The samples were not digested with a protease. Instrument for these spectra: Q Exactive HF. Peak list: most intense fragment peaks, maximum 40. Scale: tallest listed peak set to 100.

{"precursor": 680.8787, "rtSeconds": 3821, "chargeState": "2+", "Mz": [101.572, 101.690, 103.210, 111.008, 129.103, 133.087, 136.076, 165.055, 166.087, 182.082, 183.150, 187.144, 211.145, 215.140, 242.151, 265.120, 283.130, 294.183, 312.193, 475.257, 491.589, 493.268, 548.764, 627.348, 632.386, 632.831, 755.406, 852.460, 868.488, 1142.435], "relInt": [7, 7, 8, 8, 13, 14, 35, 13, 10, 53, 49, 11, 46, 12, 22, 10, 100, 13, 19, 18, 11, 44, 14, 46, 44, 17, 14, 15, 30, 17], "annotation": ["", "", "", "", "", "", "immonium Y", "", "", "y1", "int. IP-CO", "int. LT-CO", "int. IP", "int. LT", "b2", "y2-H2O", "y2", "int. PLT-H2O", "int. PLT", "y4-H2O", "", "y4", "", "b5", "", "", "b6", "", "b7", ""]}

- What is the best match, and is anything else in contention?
  1. IQKQEQIPLTY - 0.99

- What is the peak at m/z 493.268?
  m/z 493.268, ion y4, the last 4 residues (PLTY), charge 1+.

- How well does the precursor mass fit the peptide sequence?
  m/z (calc) = 680.8772; error = +2.2 ppm.

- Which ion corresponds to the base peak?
  The identity of the m/z 283.130 peak is y2: the last 2 residues (TY), charge 1+.

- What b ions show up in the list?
  b2, b5, b6 and b7.